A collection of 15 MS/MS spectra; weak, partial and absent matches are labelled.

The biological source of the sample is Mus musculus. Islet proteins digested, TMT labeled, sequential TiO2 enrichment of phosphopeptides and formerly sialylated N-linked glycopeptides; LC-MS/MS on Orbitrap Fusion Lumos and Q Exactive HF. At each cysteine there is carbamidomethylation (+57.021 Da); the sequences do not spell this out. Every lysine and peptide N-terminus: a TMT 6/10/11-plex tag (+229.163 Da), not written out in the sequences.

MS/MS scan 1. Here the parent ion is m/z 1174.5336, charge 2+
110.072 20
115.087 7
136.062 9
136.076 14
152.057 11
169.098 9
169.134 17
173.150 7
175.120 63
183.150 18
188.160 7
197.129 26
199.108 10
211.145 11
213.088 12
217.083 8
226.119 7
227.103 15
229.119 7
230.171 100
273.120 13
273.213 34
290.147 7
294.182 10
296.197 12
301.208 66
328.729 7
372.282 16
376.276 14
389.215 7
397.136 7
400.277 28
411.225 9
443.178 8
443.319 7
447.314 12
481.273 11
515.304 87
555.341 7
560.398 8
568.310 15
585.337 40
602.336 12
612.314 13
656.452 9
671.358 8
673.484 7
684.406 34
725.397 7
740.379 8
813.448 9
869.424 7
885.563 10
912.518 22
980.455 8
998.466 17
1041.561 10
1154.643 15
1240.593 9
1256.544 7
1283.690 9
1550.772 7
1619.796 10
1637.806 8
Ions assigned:
| m/z | ion |
|---|---|
| 175.120 | y_1 +R |
| 290.147 | y_2 +D |
| 389.215 | y_3 +V |
| 585.337 | y_5 +PV |
| 684.406 | y_6 +V |
| 813.448 | y_7 +E |
| 912.518 | y_8 +V |
| 1041.561 | y_9 +E |
| 1154.643 | y_10 +I |
| 1283.690 | y_11 +E |
| 301.208 | b_1 +A |
| 400.277 | b_2 +V |
| 515.304 | b_3 +D |
| 602.336 | b_4 +S |
| 273.120 | y_2-NH3 |
| 568.310 | y_5-NH3 |
| 671.358 | b_5-H3PO4 |
| 273.213 | a_1 |
| 372.282 | a_2 |
| 169.134 | internal VP-CO |
| 197.129 | internal VP |
| 229.119 | internal EV |
| 296.197 | internal VPV |
| 411.225 | internal PVVD |
| 230.171 | tag ion |
Rank 1: AVDSS(ph)S(ph)EEIEVEVPVVDR
Assignment confidence: 0.95
Calculated mass: 2347.0436 Da
Backbone bonds with an ion: 14 of 17
Organism: Mus musculus
Measured neutral mass: 2347.053 Da

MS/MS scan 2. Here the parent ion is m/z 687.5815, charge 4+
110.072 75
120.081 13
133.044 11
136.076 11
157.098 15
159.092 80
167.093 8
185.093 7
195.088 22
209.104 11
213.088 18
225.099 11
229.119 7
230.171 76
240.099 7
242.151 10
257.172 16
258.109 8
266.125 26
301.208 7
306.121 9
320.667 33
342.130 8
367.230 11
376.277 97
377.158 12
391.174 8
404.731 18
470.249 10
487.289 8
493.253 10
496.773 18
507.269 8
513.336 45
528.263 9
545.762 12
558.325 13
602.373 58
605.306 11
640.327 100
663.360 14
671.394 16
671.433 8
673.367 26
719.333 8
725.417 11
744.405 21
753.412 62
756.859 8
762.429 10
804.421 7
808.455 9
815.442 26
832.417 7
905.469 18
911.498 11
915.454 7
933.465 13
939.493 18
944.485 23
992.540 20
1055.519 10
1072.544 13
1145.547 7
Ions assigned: none made
Rank 1: unidentified
Measured neutral mass: 2746.297 Da

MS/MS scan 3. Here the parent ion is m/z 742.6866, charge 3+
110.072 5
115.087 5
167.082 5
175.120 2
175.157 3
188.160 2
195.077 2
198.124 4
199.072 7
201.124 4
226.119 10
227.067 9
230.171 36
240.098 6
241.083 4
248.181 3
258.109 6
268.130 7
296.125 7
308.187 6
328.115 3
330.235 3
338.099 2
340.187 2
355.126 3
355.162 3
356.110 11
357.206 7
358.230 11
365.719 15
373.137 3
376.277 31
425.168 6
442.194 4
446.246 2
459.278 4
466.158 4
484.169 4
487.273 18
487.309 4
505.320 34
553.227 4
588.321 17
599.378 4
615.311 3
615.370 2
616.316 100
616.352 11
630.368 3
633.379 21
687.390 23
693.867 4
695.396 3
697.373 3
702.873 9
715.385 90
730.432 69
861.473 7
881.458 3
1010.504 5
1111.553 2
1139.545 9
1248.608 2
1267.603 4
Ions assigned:
| m/z | ion |
|---|---|
| 376.277 | y_1 +K |
| 505.320 | y_2 +E |
| 358.230 | b_1 +Q |
| 487.273 | b_2 +E |
| 487.309 | y_2-H2O |
| 330.235 | a_1 |
| 459.278 | a_2 |
| 230.171 | tag ion |
Rank 1: QEMPIMT(ph)LMRT(ph)EK
Assignment confidence: 0.90
Calculated mass: 2225.0466 Da
Backbone bonds with an ion: 4 of 12
Measured neutral mass: 2225.038 Da

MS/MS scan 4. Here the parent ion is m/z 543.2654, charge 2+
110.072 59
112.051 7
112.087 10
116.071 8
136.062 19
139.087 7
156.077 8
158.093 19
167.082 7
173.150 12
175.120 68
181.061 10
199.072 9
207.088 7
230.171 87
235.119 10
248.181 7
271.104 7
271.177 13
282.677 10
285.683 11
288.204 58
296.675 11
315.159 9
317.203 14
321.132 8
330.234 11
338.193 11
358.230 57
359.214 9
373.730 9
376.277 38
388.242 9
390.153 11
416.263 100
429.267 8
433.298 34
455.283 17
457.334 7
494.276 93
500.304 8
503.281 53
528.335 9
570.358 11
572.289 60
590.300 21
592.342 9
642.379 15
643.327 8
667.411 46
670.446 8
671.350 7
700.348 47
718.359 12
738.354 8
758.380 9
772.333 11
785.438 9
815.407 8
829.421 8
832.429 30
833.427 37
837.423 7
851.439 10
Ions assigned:
| m/z | ion |
|---|---|
| 175.120 | y_1 +R |
| 288.204 | y_2 +I |
| 416.263 | y_4 +AG |
| 317.203 | b_1 +S |
| 388.242 | b_2 +A |
| 158.093 | y_1-NH3 |
| 271.177 | y_2-NH3 |
| 671.350 | y_7-H3PO4 |
| 572.289 | b_4-H3PO4 |
| 643.327 | b_5-H3PO4 |
| 700.348 | b_6-H3PO4 |
| 494.276 | p-H3PO4++ |
| 112.087 | Imm-R-NH3 |
| 230.171 | tag ion |
Rank 1: SAS(ph)DAGIR
Assignment confidence: 0.90
Calculated mass: 1084.5117 Da
Backbone bonds with an ion: 5 of 7
Measured neutral mass: 1084.516 Da

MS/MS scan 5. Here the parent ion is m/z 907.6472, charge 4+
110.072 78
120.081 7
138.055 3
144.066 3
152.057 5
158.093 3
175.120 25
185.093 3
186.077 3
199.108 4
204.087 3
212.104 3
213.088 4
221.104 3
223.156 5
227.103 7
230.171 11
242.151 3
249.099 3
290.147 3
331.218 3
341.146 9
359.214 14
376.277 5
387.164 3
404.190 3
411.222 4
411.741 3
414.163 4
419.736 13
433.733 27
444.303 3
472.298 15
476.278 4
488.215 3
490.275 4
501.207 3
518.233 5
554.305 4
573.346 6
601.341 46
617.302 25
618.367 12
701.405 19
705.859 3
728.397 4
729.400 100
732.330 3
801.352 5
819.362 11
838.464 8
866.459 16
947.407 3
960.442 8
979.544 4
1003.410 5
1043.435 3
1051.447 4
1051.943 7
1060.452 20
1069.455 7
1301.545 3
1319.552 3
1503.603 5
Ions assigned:
| m/z | ion |
|---|---|
| 175.120 | y_1 +R |
| 290.147 | y_2 +D |
| 404.190 | y_3 +N |
| 518.233 | y_4 +N |
| 617.302 | y_5 +V |
| 732.330 | y_6 +D |
| 819.362 | y_7 +S |
| 359.214 | b_1 +E |
| 472.298 | b_2 +L |
| 601.341 | b_3 +E |
| 729.400 | b_4 +Q |
| 866.459 | b_5 +H |
| 433.733 | b_5++ |
| 979.544 | b_6 +I |
| 490.275 | b_6++ |
| 554.305 | b_7++ +Q |
| 705.859 | b_10++ +TSD |
| 158.093 | y_1-NH3 |
| 387.164 | y_3-NH3 |
| 501.207 | y_4-NH3 |
| 801.352 | y_7-H2O |
| 1003.410 | y_9-H3PO4 |
| 947.407 | y_16-H3PO4++ |
| 1060.452 | y_18-H3PO4++ |
| 331.218 | a_1 |
| 444.303 | a_2 |
| 573.346 | a_3 |
| 701.405 | a_4 |
| 838.464 | a_5 |
| 185.093 | internal DP-CO |
| 199.108 | internal PE-CO |
| 213.088 | internal DP |
| 227.103 | internal PE |
| 242.151 | internal IQ |
| 341.146 | internal PEN |
| 488.215 | internal PENF |
| 110.072 | Imm-H |
| 120.081 | Imm-F |
| 230.171 | tag ion |
Rank 1: ELEQHIQTSDPENFQSEERS(ph)DSDVNNDR
Assignment confidence: 0.70
Runners-up: ELEQHIQTSDPENFQS(ph)EERSDSDVNNDR (confidence 0.15); ELEQHIQTSDPENFQSEERSDS(ph)DVNNDR (confidence 0.10)
The site of the modification is ambiguous.
Organism: Mus musculus
Measured neutral mass: 3626.560 Da

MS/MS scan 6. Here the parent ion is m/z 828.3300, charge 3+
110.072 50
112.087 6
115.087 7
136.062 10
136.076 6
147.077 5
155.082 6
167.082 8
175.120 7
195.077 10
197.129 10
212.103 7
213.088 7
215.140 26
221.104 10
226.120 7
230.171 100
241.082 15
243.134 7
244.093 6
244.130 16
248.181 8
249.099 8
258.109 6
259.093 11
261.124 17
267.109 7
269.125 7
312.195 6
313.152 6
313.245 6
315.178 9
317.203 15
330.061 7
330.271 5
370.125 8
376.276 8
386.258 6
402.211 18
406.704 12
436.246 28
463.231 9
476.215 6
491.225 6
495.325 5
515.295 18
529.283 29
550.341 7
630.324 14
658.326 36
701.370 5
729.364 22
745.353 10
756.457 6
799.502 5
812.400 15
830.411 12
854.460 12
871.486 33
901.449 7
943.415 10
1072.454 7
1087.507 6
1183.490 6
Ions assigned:
| m/z | ion |
|---|---|
| 175.120 | y_1 +R |
| 317.203 | b_1 +S |
| 529.283 | b_3 +PD |
| 658.326 | b_4 +E |
| 729.364 | b_5 +A |
| 830.411 | b_6 +T |
| 901.449 | b_7 +A |
| 1087.507 | b_9 +AD |
| 315.178 | y_3-H3PO4 |
| 402.211 | y_4-H3PO4 |
| 515.295 | y_5-H3PO4 |
| 630.324 | y_6-H3PO4 |
| 745.353 | y_7-H3PO4 |
| 812.400 | b_6-H2O |
| 386.258 | a_2 |
| 701.370 | a_5 |
| 226.120 | internal ATA-H2O |
| 244.130 | internal ATA |
| 258.109 | internal AAD |
| 112.087 | Imm-R-NH3 |
| 230.171 | tag ion |
Rank 1: SPDEATAADQES(ph)EDDLSAS(ph)R
Assignment confidence: 0.90
Runners-up: SPDEATAADQES(ph)EDDLS(ph)ASR (confidence 0.05)
The site of the modification is ambiguous.
Calculated mass: 2481.9625 Da
Backbone bonds with an ion: 8 of 19
Organism: Mus musculus
Measured neutral mass: 2481.968 Da

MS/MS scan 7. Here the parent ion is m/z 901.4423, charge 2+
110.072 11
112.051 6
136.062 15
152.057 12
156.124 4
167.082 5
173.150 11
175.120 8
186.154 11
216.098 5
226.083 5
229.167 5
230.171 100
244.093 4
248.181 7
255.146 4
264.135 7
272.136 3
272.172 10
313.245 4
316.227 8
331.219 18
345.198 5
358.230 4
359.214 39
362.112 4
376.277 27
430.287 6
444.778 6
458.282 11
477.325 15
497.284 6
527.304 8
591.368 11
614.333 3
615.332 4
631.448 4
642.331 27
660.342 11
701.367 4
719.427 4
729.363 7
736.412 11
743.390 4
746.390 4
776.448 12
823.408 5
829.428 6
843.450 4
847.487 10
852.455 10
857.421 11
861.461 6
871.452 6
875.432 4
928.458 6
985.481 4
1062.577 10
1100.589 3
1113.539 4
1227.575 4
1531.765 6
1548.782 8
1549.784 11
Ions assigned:
| m/z | ion |
|---|---|
| 376.277 | y_1 +K |
| 477.325 | y_2 +T |
| 591.368 | y_3 +N |
| 719.427 | y_4 +Q |
| 776.448 | y_5 +G |
| 847.487 | y_6 +A |
| 1062.577 | y_8 +SQ |
| 359.214 | b_1 +E |
| 458.282 | b_2 +V |
| 527.304 | b_3-H3PO4 |
| 642.331 | b_4-H3PO4 |
| 729.363 | b_5-H3PO4 |
| 857.421 | b_6-H3PO4 |
| 928.458 | b_7-H3PO4 |
| 985.481 | b_8-H3PO4 |
| 1113.539 | b_9-H3PO4 |
| 1227.575 | b_10-H3PO4 |
| 331.219 | a_1 |
| 430.287 | a_2 |
| 852.455 | p-H3PO4++ |
| 230.171 | tag ion |
Rank 1: EVS(ph)DSQAGQNTK
Assignment confidence: 0.65
Runners-up: EVSDS(ph)QAGQNTK (confidence 0.35)
The site of the modification is ambiguous.
Organism: Mus musculus
Measured neutral mass: 1800.870 Da

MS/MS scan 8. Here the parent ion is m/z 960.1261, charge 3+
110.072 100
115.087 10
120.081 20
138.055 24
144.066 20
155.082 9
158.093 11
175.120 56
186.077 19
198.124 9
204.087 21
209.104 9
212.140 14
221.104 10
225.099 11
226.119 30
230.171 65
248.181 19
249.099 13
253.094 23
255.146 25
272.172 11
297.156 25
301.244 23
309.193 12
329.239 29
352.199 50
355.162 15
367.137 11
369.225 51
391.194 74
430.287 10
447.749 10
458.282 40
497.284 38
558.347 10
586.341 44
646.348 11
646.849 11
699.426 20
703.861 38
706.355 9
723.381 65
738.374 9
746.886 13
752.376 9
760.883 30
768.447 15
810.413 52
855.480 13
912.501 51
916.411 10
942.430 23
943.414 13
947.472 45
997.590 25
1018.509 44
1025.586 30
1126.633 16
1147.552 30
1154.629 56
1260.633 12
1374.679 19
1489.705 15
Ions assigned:
| m/z | ion |
|---|---|
| 175.120 | y_1 +R |
| 272.172 | y_2 +P |
| 369.225 | y_3 +P |
| 497.284 | y_4 +Q |
| 723.381 | y_6 +PE |
| 810.413 | y_7 +S |
| 947.472 | y_8 +H |
| 1018.509 | y_9 +A |
| 1147.552 | y_10 +E |
| 1260.633 | y_11 +L |
| 1374.679 | y_12 +N |
| 1489.705 | y_13 +D |
| 329.239 | b_1 +V |
| 458.282 | b_2 +E |
| 586.341 | b_3 +Q |
| 699.426 | b_4 +L |
| 158.093 | y_1-NH3 |
| 255.146 | y_2-NH3 |
| 352.199 | y_3-NH3 |
| 706.355 | y_6-NH3 |
| 768.447 | b_5-H3PO4 |
| 855.480 | b_6-H3PO4 |
| 912.501 | b_7-H3PO4 |
| 1025.586 | b_8-H3PO4 |
| 1154.629 | b_9-H3PO4 |
| 646.348 | b_10-H3PO4++ |
| 703.861 | b_11-H3PO4++ |
| 760.883 | b_12-H3PO4++ |
| 301.244 | a_1 |
| 430.287 | a_2 |
| 558.347 | a_3 |
| 198.124 | internal QP-CO |
| 209.104 | internal AH |
| 225.099 | internal HS |
| 226.119 | internal QP |
| 253.094 | internal HD |
| 355.162 | internal PEQ |
| 367.137 | internal HDN |
| 110.072 | Imm-H |
| 230.171 | tag ion |
| 646.849 | b_10-H3PO4++ isotope |
Rank 1: VEQLS(ph)SGLEHDNLEAHSPEQPPR
Assignment confidence: 0.65
Runners-up: VEQLSS(ph)GLEHDNLEAHSPEQPPR (confidence 0.35)
The site of the modification is ambiguous.
Organism: Mus musculus
Measured neutral mass: 2877.356 Da

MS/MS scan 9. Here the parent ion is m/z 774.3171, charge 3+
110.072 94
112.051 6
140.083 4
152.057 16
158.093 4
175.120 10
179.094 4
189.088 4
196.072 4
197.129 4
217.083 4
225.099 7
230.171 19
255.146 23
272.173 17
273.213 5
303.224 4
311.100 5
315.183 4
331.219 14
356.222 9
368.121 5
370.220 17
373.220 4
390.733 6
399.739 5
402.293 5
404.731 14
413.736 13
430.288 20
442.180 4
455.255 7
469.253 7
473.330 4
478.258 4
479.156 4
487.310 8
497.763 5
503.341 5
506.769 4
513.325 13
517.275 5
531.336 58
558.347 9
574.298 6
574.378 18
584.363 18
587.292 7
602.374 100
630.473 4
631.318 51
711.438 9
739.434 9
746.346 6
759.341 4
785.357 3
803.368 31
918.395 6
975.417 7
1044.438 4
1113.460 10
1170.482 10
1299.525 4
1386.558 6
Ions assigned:
| m/z | ion |
|---|---|
| 175.120 | y_1 +R |
| 272.173 | y_2 +P |
| 373.220 | y_3 +T |
| 517.275 | y_5 +GS |
| 574.298 | y_6 +G |
| 631.318 | y_7 +G |
| 746.346 | y_8 +D |
| 803.368 | y_9 +G |
| 918.395 | y_10 +D |
| 975.417 | y_11 +G |
| 331.219 | b_1 +T |
| 430.288 | b_2 +V |
| 531.336 | b_3 +T |
| 602.374 | b_4 +A |
| 739.434 | b_5 +H |
| 370.220 | b_5++ |
| 158.093 | y_1-NH3 |
| 255.146 | y_2-NH3 |
| 785.357 | y_9-H2O |
| 1044.438 | y_12-H3PO4 |
| 513.325 | b_3-H2O |
| 584.363 | b_4-H2O |
| 404.731 | b_6-H3PO4++ |
| 469.253 | b_7-H3PO4++ |
| 497.763 | b_8-H3PO4++ |
| 303.224 | a_1 |
| 402.293 | a_2 |
| 503.341 | a_3 |
| 574.378 | a_4 |
| 711.438 | a_5 |
| 189.088 | internal ST |
| 110.072 | Imm-H |
| 230.171 | tag ion |
Rank 1: TVTAHS(ph)EGSS(ph)GDGDGGGSTPR
Assignment confidence: 0.60
Runners-up: TVTAHS(ph)EGS(ph)SGDGDGGGSTPR (confidence 0.25); TVTAHSEGS(ph)S(ph)GDGDGGGSTPR (confidence 0.15)
The site of the modification is ambiguous.
Organism: Mus musculus
Measured neutral mass: 2319.929 Da

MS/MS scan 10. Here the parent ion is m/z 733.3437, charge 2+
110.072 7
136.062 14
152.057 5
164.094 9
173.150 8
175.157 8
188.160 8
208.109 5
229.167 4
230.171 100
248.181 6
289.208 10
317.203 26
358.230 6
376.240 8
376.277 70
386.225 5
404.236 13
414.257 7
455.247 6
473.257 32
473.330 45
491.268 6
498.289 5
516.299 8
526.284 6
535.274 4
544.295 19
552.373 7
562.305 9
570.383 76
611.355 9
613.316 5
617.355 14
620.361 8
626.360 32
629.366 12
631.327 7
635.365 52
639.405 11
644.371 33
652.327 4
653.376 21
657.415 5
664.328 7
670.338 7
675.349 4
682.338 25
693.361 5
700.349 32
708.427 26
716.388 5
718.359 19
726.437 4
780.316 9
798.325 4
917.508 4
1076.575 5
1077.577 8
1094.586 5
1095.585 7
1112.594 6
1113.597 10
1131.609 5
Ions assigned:
| m/z | ion |
|---|---|
| 376.277 | y_1 +K |
| 473.330 | y_2 +P |
| 570.383 | y_3 +P |
| 317.203 | b_1 +S |
| 404.236 | b_2 +S |
| 491.268 | b_3 +S |
| 562.305 | b_4 +A |
| 552.373 | y_3-H2O |
| 639.405 | y_4-H3PO4 |
| 386.225 | b_2-H2O |
| 473.257 | b_3-H2O |
| 544.295 | b_4-H2O |
| 631.327 | b_5-H3PO4 |
| 798.325 | b_6-H3PO4 |
| 289.208 | a_1 |
| 376.240 | a_2 |
| 230.171 | tag ion |
Rank 1: SSSAS(ph)S(ph)PPK
Assignment confidence: 0.80
Runners-up: SSS(ph)ASS(ph)PPK (confidence 0.15)
The site of the modification is ambiguous.
Organism: Mus musculus
Measured neutral mass: 1464.673 Da

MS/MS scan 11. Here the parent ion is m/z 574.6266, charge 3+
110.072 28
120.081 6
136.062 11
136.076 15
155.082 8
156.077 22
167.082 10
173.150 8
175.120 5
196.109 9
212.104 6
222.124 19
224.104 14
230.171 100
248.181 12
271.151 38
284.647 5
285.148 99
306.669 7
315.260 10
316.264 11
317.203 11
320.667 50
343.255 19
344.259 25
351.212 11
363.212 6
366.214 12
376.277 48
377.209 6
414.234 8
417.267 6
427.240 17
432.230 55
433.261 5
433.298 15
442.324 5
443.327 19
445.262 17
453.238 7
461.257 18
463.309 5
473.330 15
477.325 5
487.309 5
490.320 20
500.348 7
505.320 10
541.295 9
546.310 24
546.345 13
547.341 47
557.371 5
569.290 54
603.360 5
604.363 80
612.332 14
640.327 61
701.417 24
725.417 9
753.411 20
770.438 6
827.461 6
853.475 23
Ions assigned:
| m/z | ion |
|---|---|
| 376.277 | y_1 +K |
| 433.298 | y_2 +G |
| 490.320 | y_3 +G |
| 547.341 | y_4 +G |
| 604.363 | y_5 +G |
| 701.417 | y_6 +P |
| 351.212 | y_6++ |
| 317.203 | b_1 +S |
| 432.230 | b_2 +D |
| 569.290 | b_3 +H |
| 285.148 | b_3++ |
| 640.327 | b_4 +A |
| 320.667 | b_4++ |
| 753.411 | b_5 +L |
| 377.209 | b_5++ |
| 770.438 | y_7-H3PO4 |
| 541.295 | a_3 |
| 612.332 | a_4 |
| 725.417 | a_5 |
| 155.082 | internal PG |
| 212.104 | internal PGG |
| 110.072 | Imm-H |
| 230.171 | tag ion |
Rank 1: SDHALTS(ph)PGGGGK
Assignment confidence: 0.90
Runners-up: SDHALT(ph)SPGGGGK (confidence 0.10)
The site of the modification is ambiguous.
Calculated mass: 1720.8551 Da
Backbone bonds with an ion: 11 of 12
Organism: Mus musculus
Measured neutral mass: 1720.858 Da

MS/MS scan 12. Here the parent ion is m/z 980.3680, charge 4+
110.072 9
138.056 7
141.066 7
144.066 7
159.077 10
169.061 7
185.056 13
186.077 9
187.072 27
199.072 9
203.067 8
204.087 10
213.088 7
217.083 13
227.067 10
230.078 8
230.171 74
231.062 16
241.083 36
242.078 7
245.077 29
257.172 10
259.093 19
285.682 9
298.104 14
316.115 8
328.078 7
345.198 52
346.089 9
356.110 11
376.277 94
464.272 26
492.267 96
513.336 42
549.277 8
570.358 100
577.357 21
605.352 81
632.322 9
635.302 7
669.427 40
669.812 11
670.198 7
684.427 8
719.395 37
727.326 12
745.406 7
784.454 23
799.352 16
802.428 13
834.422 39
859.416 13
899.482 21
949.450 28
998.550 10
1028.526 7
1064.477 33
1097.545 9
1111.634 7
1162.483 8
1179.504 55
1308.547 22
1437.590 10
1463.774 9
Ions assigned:
| m/z | ion |
|---|---|
| 376.277 | y_1 +K |
| 513.336 | y_2 +H |
| 257.172 | y_2++ |
| 570.358 | y_3 +G |
| 285.682 | y_3++ |
| 669.427 | y_4 +V |
| 784.454 | y_5 +D |
| 899.482 | y_6 +D |
| 1028.526 | y_7 +E |
| 345.198 | b_1 +D |
| 492.267 | b_2 +F |
| 605.352 | b_3 +I |
| 719.395 | b_4 +N |
| 834.422 | b_5 +D |
| 949.450 | b_6 +D |
| 1064.477 | b_7 +D |
| 1179.504 | b_8 +D |
| 1308.547 | b_9 +E |
| 1437.590 | b_10 +E |
| 1097.545 | y_8-H3PO4 |
| 549.277 | y_8-H3PO4++ |
| 635.302 | y_10-H3PO4++ |
| 1162.483 | b_8-NH3 |
| 464.272 | a_2 |
| 577.357 | a_3 |
| 159.077 | internal EG-CO |
| 169.061 | internal EG-H2O |
| 185.056 | internal SD-H2O |
| 187.072 | internal EG |
| 203.067 | internal SD |
| 217.083 | internal DE-CO |
| 227.067 | internal DE-H2O |
| 230.078 | internal ND |
| 231.062 | internal DD |
| 241.083 | internal EE-H2O |
| 245.077 | internal DE |
| 259.093 | internal EE |
| 298.104 | internal EEG-H2O |
| 316.115 | internal EEG |
| 346.089 | internal DDD |
| 110.072 | Imm-H |
| 230.171 | tag ion |
Rank 1: DFINDDDDEEEGEEDEGSDS(ph)GDS(ph)EDDVGHK
Assignment confidence: 0.55
Runners-up: DFINDDDDEEEGEEDEGS(ph)DSGDS(ph)EDDVGHK (confidence 0.40)
The site of the modification is ambiguous.
Organism: Mus musculus
Measured neutral mass: 3917.443 Da

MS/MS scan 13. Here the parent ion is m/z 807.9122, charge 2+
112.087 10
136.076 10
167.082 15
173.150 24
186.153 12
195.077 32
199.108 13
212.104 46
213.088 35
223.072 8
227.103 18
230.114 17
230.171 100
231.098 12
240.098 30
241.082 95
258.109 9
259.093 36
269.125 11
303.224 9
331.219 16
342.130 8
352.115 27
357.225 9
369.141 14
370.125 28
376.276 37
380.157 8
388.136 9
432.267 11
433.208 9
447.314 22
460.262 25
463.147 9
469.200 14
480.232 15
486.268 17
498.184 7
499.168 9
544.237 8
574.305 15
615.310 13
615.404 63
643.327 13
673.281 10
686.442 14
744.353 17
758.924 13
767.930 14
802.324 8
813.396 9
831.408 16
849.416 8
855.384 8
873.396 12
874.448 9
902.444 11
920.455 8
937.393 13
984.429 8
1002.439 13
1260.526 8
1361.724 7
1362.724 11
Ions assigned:
| m/z | ion |
|---|---|
| 376.276 | y_1 +K |
| 447.314 | y_2 +A |
| 615.404 | y_4 +PA |
| 686.442 | y_5 +A |
| 331.219 | b_1 +T |
| 460.262 | b_2 +E |
| 574.305 | b_3 +N |
| 643.327 | b_4-H3PO4 |
| 831.408 | b_6-H3PO4 |
| 902.444 | b_7-H3PO4 |
| 303.224 | a_1 |
| 432.267 | a_2 |
| 758.924 | p-H3PO4++ |
| 230.171 | tag ion |
Rank 1: TENS(ph)TSAPAAK
Assignment confidence: 0.75
Runners-up: TENSTS(ph)APAAK (confidence 0.15); TENST(ph)SAPAAK (confidence 0.10)
The site of the modification is ambiguous.
Organism: Mus musculus
Measured neutral mass: 1613.810 Da

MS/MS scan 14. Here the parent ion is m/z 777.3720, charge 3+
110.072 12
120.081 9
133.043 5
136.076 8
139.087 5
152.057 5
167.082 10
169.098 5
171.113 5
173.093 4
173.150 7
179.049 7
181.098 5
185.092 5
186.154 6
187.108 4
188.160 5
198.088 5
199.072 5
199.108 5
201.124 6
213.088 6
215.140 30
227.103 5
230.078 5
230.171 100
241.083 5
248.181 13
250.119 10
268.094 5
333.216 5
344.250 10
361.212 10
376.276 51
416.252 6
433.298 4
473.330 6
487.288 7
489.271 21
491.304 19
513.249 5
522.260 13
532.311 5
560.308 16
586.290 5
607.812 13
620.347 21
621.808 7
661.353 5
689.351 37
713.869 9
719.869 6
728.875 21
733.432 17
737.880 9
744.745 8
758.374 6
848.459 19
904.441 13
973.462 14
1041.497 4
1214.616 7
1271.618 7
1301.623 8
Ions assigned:
| m/z | ion |
|---|---|
| 376.276 | y_1 +K |
| 491.304 | y_2 +D |
| 620.347 | y_3 +E |
| 733.432 | y_4 +L |
| 848.459 | y_5 +D |
| 361.212 | b_1 +M |
| 489.271 | b_2 +Q |
| 560.308 | b_3 +A |
| 689.351 | b_4 +E |
| 904.441 | b_6 +SQ |
| 728.875 | y_11-H3PO4++ |
| 758.374 | b_5-H2O |
| 973.462 | b_7-H3PO4 |
| 333.216 | a_1 |
| 532.311 | a_3 |
| 661.353 | a_4 |
| 230.171 | tag ion |
Rank 1: MQAESQS(ph)PTNVDLEDK
Assignment confidence: 0.90
Runners-up: MQAESQSPT(ph)NVDLEDK (confidence 0.05)
The site of the modification is ambiguous.
Calculated mass: 2329.0915 Da
Backbone bonds with an ion: 10 of 15
Organism: Mus musculus
Measured neutral mass: 2329.094 Da

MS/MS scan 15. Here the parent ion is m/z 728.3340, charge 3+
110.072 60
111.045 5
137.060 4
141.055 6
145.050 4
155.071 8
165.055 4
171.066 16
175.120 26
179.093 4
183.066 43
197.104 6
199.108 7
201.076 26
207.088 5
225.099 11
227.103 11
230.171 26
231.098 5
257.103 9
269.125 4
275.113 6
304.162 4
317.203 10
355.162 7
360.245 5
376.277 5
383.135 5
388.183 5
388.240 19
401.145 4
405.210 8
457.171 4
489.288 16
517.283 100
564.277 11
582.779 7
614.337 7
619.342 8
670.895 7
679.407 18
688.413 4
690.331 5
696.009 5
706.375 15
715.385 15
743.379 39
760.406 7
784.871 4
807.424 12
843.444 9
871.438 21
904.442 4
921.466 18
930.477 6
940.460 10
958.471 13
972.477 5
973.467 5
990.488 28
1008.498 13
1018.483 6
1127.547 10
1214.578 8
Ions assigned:
| m/z | ion |
|---|---|
| 175.120 | y_1 +R |
| 304.162 | y_2 +E |
| 405.210 | y_3 +T |
| 619.342 | y_5 +TL |
| 706.375 | y_6 +S |
| 807.424 | y_7 +T |
| 921.466 | y_8 +N |
| 317.203 | b_1 +S |
| 388.240 | b_2 +A |
| 517.283 | b_3 +E |
| 614.337 | b_4 +P |
| 743.379 | b_5 +E |
| 871.438 | b_6 +Q |
| 958.471 | b_7 +S |
| 388.183 | y_3-NH3 |
| 904.442 | y_8-NH3 |
| 990.488 | y_9-H3PO4 |
| 1127.547 | y_10-H3PO4 |
| 564.277 | y_10-H3PO4++ |
| 1214.578 | y_11-H3PO4 |
| 784.871 | y_14-H3PO4++ |
| 940.460 | b_7-H2O |
| 582.779 | b_9-H3PO4++ |
| 690.331 | b_11-H3PO4++ |
| 360.245 | a_2 |
| 489.288 | a_3 |
| 715.385 | a_5 |
| 843.444 | a_6 |
| 930.477 | a_7 |
| 197.104 | internal SH-CO |
| 199.108 | internal EP-CO |
| 207.088 | internal SH-H2O |
| 225.099 | internal SH |
| 227.103 | internal EP |
| 231.098 | internal TE |
| 355.162 | internal PEQ |
| 110.072 | Imm-H |
| 230.171 | tag ion |
Rank 1: SAEPEQSHS(ph)NTSTLTER
Assignment confidence: 0.98
Calculated mass: 2181.9742 Da
Backbone bonds with an ion: 14 of 16
Organism: Mus musculus
Measured neutral mass: 2181.980 Da